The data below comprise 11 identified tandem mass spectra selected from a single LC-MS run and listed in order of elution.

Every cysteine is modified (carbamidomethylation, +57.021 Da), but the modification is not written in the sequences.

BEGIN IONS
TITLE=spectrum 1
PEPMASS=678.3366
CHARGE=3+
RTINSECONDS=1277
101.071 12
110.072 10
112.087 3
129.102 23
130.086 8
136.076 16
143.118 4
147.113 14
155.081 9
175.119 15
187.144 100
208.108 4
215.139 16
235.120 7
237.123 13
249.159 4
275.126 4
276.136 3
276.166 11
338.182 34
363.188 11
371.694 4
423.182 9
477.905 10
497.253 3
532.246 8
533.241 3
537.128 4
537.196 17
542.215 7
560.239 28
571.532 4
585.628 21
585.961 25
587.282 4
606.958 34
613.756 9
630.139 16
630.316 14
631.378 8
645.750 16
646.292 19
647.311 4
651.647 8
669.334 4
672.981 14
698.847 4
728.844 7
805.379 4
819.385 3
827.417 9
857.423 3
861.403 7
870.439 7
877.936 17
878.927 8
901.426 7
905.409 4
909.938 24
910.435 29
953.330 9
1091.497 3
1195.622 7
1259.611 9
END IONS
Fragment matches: 101.071 Imm-Q | 110.072 Imm-H | 129.102 y1-H2O | 130.086 y1-NH3 | 147.113 y1 | 187.144 a2 | 215.139 b2 | 275.126 y5(2+) | 363.188 y3 | 423.182 internal PGMH | 560.239 internal PGMHH | 606.958 y16(3+) | 630.316 b11(2+) | 646.292 y6 | 698.847 y12(2+) | 861.403 y15(2+) | 870.439 b16-H2O(2+) | 877.936 y16-CH4SO(2+) | 901.426 y16-NH3(2+) | 909.938 y16(2+) | 910.435 y16(2+) isotope | 1259.611 b11
Possible sequences: {"TLPGMHHPIQM[+15.9949]KPADSEK": "strong, 90%"}
Formula: C87H141N25O27S2
Precursor error: +0.5 ppm
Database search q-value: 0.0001
Protein: CUGBP Elav-like family member 2 (Celf2, Q9Z0H4)
Neutral mass: 2031.988 Da

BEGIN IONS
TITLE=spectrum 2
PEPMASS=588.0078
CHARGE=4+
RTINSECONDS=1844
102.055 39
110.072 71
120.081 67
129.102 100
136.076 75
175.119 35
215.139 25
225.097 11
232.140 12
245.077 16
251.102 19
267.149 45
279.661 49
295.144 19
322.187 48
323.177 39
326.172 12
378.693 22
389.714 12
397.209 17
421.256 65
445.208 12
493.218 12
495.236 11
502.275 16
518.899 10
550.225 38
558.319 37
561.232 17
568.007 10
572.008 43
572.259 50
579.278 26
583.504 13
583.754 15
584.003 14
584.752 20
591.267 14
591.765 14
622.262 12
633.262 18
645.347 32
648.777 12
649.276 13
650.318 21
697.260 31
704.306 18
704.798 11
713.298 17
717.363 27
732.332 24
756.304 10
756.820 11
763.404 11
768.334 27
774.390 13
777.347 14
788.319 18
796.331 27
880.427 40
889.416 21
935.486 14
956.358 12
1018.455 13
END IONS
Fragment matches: 102.055 Imm-E | 110.072 Imm-H | 120.081 Imm-F | 136.076 Imm-Y | 175.119 y1 | 225.097 internal SH | 245.077 internal ED | 279.661 y4(2+) | 322.187 y2 | 323.177 y5(2+) | 378.693 y6-H2O(2+) | 421.256 y3 | 445.208 y7(2+) | 550.225 b4 | 558.319 y4 | 572.008 parent-CH4SO(4+) | 572.259 parent-CH4SO(4+) isotope | 583.504 parent-H2O(4+) | 583.754 parent-NH3(4+) | 584.003 parent-NH3(4+) isotope | 584.752 b9(2+) | 591.267 y9(2+) | 591.765 y9(2+) isotope | 633.262 b5-CH4SO | 645.347 y5 | 648.777 y10(2+) | 649.276 y10(2+) isotope | 697.260 b5 | 713.298 y11(2+) | 732.332 b6-CH4SO | 768.334 a6 | 774.390 y6 | 777.347 y12(2+) | 788.319 b12(2+) | 796.331 b6 | 889.416 y7 | 1018.455 y8
Possible sequences: {"YRDDM[+15.9949]VKEDYEDESHVFR": "very strong, 99%"}
Formula: C100H145N27O37S
Precursor error: +0.2 ppm
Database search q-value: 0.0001
Protein: Intracellular hyaluronan-binding protein 4 (Habp4, Q9JKS5)
Neutral mass: 2348.002 Da

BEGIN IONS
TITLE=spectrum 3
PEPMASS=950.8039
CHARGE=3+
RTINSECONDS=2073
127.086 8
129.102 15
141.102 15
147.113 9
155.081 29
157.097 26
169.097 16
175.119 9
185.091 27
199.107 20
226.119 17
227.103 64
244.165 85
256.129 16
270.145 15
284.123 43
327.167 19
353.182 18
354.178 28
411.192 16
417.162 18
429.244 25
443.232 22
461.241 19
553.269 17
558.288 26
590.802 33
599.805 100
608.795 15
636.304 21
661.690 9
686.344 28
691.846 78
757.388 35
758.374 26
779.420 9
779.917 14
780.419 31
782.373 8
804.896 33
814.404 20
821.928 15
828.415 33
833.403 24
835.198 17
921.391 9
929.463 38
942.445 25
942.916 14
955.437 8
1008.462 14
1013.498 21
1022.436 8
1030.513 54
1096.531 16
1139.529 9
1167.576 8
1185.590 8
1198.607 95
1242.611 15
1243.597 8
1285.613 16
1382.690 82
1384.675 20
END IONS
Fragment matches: 127.086 internal PG-CO | 129.102 y1-H2O | 141.102 internal PA-CO | 147.113 y1 | 155.081 internal PG | 157.097 internal PS-CO | 169.097 internal PA | 185.091 internal PS | 199.107 internal PE-CO | 226.119 internal QP | 227.103 internal PE | 244.165 y2 | 256.129 internal SPA | 270.145 internal PAT | 284.123 internal GPE | 327.167 internal TAGP | 353.182 internal PSPA | 354.178 internal PGAQ | 429.244 y4 | 443.232 b4-H2O | 461.241 b4 | 558.288 b5 | 590.802 y12-H2O(2+) | 599.805 y12(2+) | 686.344 b7 | 691.846 y14(2+) | 757.388 y7 | 804.896 y16(2+) | 814.404 b8 | 828.415 y8 | 833.403 y17(2+) | 929.463 y9 | 1013.498 b11 | 1030.513 y10 | 1096.531 b12-H2O | 1167.576 b13-H2O | 1185.590 b13 | 1198.607 y12 | 1242.611 b14 | 1285.613 y13 | 1382.690 y14
Possible sequences: {"LLSM[+15.9949]PGAQGAATAGPEPSPATTAAQEGQPK": "very strong, 99%"}
Formula: C120H196N34O44S
Precursor error: +1.2 ppm
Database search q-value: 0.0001
Protein: Histone-lysine N-methyltransferase EHMT2 (Ehmt2, Q9Z148)
Neutral mass: 2849.390 Da

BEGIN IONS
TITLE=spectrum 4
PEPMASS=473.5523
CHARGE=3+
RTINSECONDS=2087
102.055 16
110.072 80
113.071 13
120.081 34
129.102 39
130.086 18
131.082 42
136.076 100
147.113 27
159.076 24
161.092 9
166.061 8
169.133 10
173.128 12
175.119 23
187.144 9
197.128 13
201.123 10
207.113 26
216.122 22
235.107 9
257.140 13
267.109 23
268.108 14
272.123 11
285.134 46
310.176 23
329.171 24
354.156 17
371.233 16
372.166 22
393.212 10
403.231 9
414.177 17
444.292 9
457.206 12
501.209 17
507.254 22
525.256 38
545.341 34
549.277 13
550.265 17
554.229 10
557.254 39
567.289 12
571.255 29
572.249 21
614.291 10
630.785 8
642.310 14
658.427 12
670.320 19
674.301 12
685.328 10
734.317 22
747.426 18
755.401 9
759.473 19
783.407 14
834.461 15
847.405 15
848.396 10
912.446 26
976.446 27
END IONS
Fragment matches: 102.055 Imm-E | 110.072 Imm-H | 120.081 Imm-F | 129.102 y1-H2O | 130.086 y1-NH3 | 131.082 a2 | 136.076 Imm-Y | 147.113 y1 | 159.076 b2 | 207.113 internal SF-CO | 235.107 internal SF | 257.140 internal FH-CO | 267.109 internal HE | 285.134 internal FH | 310.176 y2 | 354.156 internal SFH-H2O | 372.166 internal SFH | 393.212 y3-CH4SO | 414.177 internal FHE | 457.206 y3 | 501.209 internal SFHE | 507.254 y4-CH4SO | 525.256 y8-CH4SO(2+) | 554.229 b5-H2O | 557.254 y8(2+) | 571.255 y4 | 572.249 b5 | 630.785 y9(2+) | 642.310 y10-CH4SO(2+) | 670.320 y5-CH4SO | 674.301 y10(2+) | 685.328 b6 | 734.317 y5 | 783.407 y6-CH4SO | 847.405 y6 | 848.396 b7 | 912.446 y7-CH4SO | 976.446 y7
Possible sequences: {"ASFHELYNM[+15.9949]YK": "very strong, 99%"}
Formula: C65H91N15O19S
Precursor error: +1.0 ppm
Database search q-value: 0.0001
Protein: Unconventional myosin-VI (Myo6, Q64331)
Neutral mass: 1417.635 Da
Probable second peptide in the scan: STTITVGLR [z=2] - 175.119 y1 | 444.292 y4 | 545.341 y5 | 658.427 y6 | 759.473 y7

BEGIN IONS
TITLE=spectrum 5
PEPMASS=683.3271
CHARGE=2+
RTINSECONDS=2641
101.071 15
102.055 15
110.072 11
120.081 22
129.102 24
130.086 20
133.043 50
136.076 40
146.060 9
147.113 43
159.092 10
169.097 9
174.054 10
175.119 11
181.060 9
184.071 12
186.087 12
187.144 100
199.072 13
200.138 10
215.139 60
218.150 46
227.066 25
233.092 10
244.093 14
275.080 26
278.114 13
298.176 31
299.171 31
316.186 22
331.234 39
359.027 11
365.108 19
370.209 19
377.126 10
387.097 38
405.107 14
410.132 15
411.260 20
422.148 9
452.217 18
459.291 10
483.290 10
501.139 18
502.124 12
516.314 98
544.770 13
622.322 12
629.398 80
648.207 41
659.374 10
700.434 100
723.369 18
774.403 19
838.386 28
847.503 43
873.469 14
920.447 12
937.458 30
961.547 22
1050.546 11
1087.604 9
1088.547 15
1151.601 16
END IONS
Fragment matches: 101.071 Imm-Q | 102.055 a1 | 120.081 Imm-F | 129.102 y1-H2O | 130.086 y1-NH3 | 133.043 Imm-C(cam) | 147.113 y1 | 186.087 internal GQ | 200.138 y2-H2O | 218.150 y2 | 227.066 b2-H2O | 275.080 internal CN | 299.171 internal LGQ | 331.234 y3 | 370.209 internal ALGQ | 387.097 b3-H2O | 405.107 b3 | 422.148 internal CNF | 459.291 y4 | 501.139 b4-H2O | 502.124 b4-NH3 | 516.314 y5 | 629.398 y6 | 648.207 b5-H2O | 700.434 y7 | 847.503 y8 | 961.547 y9
Possible sequences: {"EDCNFALGQLAK": "very strong, 99%"}
Formula: C58H92N16O20S
Precursor error: +0.1 ppm
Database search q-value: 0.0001
Protein: DIS3-like exonuclease 2 (Dis3l2, Q8CI75)
Neutral mass: 1364.640 Da

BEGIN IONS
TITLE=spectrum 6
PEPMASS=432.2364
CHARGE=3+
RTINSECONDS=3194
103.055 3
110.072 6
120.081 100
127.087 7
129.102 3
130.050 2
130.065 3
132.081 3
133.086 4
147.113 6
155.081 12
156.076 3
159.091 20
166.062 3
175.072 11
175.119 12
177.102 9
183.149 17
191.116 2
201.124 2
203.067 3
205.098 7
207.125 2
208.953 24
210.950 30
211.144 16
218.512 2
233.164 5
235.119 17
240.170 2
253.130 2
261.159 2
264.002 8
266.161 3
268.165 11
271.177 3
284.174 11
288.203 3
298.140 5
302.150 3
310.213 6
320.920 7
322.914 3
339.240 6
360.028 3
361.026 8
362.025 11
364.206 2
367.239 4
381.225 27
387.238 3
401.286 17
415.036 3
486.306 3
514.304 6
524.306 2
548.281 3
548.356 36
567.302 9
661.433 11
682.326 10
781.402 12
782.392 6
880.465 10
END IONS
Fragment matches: 110.072 Imm-H | 120.081 Imm-F | 127.087 internal GP-CO | 129.102 y1-H2O | 147.113 y1 | 155.081 internal GP | 159.091 Imm-W | 177.102 a2 | 183.149 internal PL-CO | 191.116 y3(2+) | 205.098 b2 | 207.125 internal PH-CO | 211.144 internal PL | 235.119 internal PH | 266.161 y2-H2O | 268.165 internal GPL | 284.174 y2 | 302.150 b3 | 310.213 internal PLV | 364.206 y9(3+) | 381.225 y3 | 486.306 a5 | 514.304 b5 | 524.306 internal PLVVD | 567.302 y4 | 682.326 y5 | 781.402 y6 | 880.465 y7
Possible sequences: {"FGPLVVDWPHK": "very strong, 99%"}
Formula: C64H91N15O14
Precursor error: +0.3 ppm
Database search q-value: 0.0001
Neutral mass: 1293.687 Da

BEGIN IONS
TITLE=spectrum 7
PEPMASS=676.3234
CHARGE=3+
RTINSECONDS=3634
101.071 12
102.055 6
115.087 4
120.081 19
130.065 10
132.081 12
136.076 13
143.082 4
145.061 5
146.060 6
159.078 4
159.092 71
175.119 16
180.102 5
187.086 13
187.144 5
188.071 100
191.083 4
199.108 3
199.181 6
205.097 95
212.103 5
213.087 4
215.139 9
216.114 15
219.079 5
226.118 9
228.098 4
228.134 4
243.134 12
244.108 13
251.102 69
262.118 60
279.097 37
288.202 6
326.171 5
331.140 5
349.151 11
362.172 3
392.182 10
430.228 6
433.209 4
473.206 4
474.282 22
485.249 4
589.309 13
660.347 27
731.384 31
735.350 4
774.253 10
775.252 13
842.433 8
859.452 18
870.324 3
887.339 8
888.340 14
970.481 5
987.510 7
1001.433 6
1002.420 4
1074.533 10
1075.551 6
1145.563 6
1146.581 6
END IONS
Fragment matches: 101.071 Imm-Q | 102.055 Imm-E | 136.076 Imm-Y | 159.092 Imm-W | 175.119 y1 | 251.102 a2 | 279.097 b2 | 288.202 y2 | 362.172 internal TLM[+15.9949] | 392.182 b3 | 430.228 y7(2+) | 433.209 internal TLM[+15.9949]A | 474.282 y3 | 485.249 y8-H2O(2+) | 589.309 y4 | 660.347 y5 | 731.384 y6 | 735.350 b6 | 970.481 y8-NH3 | 987.510 y8 | 1074.533 y9 | 1145.563 y10
Possible sequences: {"DYLETLM[+15.9949]ASQQAADWIR": "very strong, 99%"}
Formula: C88H135N23O30S
Precursor error: +0.9 ppm
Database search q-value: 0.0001
Protein: tRNA-dihydrouridine(47) synthase [NAD(P)(+)]-like (Dus3l, Q91XI1)
Neutral mass: 2025.948 Da

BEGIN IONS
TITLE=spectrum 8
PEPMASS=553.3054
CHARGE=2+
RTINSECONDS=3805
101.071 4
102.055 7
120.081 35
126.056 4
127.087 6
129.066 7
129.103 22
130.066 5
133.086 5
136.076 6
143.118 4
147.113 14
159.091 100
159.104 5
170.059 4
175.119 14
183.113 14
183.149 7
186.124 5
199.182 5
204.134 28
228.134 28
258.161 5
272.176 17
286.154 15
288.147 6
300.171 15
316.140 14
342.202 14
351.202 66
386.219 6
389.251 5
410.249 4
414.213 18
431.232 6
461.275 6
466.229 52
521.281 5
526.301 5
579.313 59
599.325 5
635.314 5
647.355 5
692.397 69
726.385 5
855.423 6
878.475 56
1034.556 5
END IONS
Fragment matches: 101.071 a2 | 120.081 Imm-F | 129.066 b2 | 129.103 y1-H2O | 147.113 y1 | 159.091 Imm-W | 186.124 y2-H2O | 204.134 y2 | 228.134 b3 | 258.161 internal VW-CO | 272.176 internal WL-CO | 286.154 internal VW | 300.171 internal WL | 342.202 internal LID | 351.202 y3 | 386.219 a4 | 414.213 b4 | 431.232 y7-NH3(2+) | 466.229 y4 | 579.313 y5 | 692.397 y6 | 878.475 y7 | 1034.556 y9
Possible sequences: {"AGVWLIDFGK": "very strong, 99%"}
Formula: C54H80N12O13
Precursor error: -0.5 ppm
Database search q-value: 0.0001
Protein: Inositol-trisphosphate 3-kinase A (Itpka, Q8R071)
Neutral mass: 1104.596 Da

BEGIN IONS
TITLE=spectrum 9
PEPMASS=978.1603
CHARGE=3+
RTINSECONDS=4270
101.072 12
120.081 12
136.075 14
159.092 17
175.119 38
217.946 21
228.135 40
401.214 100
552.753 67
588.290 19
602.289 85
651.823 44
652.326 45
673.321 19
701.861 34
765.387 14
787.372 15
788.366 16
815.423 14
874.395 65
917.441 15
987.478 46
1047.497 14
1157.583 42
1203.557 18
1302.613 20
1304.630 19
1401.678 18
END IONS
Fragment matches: 101.072 Imm-Q | 175.119 y1 | 228.135 internal VQ | 401.214 y3 | 552.753 b11(2+) | 602.289 b12(2+) | 651.823 b13(2+) | 652.326 b13(2+) isotope | 673.321 y6 | 765.387 b15(2+) | 787.372 y7 | 874.395 y8 | 987.478 y9 | 1047.497 b10 | 1157.583 y11 | 1203.557 b12 | 1304.630 y12
Possible sequences: {"HVDAHATLSDGVVVQVM[+15.9949]GLLSNSGQPER": "strong, 90%"}
Formula: C123H202N38O43S
Precursor error: +2.8 ppm
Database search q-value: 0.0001
Protein: Ras GTPase-activating protein-binding protein 2 (G3bp2, P97379)
Neutral mass: 2931.459 Da

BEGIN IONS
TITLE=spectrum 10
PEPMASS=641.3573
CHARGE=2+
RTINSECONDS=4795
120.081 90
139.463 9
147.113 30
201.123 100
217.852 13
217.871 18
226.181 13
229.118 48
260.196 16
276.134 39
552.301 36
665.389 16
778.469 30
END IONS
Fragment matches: 120.081 Imm-F | 147.113 y1 | 201.123 a2 | 229.118 b2 | 260.196 y2 | 276.134 internal FQ | 552.301 y4 | 665.389 y5 | 778.469 y6
Possible sequences: {"DLFQLIYELK": "very strong, 99%"}
Formula: C62H96N12O17
Precursor error: -1.2 ppm
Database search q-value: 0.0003
Protein: Disabled homolog 1 (Dab1, P97318)
Neutral mass: 1280.700 Da

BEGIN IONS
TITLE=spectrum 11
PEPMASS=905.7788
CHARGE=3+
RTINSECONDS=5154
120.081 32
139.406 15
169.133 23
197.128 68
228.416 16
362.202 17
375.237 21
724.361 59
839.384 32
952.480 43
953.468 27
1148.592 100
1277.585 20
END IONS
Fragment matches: 120.081 Imm-F | 197.128 b2-H2O | 362.202 b3 | 375.237 y3 | 724.361 y6 | 839.384 y7 | 952.480 y8 | 1148.592 y10
Possible sequences: {"TLFFSPAPDSFDLEPVLDSFDLSR": "strong, 90%"}
Formula: C126H183N27O40
Precursor error: +1.1 ppm
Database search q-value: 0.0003
Protein: Selenocysteine-specific elongation factor (Eefsec, Q9JHW4)
Neutral mass: 2714.315 Da

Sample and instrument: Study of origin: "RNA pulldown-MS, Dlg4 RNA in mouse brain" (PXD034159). The sample under study is from Mus musculus. The sample: material: brain lysate; extract: RNA pulldown eluate (biotin elution). Enzyme used for proteolysis: trypsin. Acquired on Q Exactive HF.